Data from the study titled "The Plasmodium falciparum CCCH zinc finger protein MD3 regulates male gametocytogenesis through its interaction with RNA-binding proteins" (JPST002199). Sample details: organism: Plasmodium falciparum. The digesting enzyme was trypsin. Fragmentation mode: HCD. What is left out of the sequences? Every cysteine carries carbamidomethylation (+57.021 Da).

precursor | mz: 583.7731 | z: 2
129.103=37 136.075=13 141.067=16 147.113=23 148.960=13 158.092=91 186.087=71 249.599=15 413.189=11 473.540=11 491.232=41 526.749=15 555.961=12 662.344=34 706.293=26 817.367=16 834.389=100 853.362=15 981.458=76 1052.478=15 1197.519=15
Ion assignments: y1 (147.113); y5 (662.344); y7 (834.389); y8 (981.458); y8^2 (491.232); y9 (1052.478); y9^2 (526.749); b2 (186.087); y1-18 (129.103); y7-17 (817.367); a2 (158.092)
Top hit: NAFGDMNNRK
Probability: 0.99
PTMs: none
Molecular formula: C47H75N17O16S
Explained intensity: 78%
Precursor neutral mass: 1165.532 Da
Residues the ladder does not order: G4-D5, M6-R9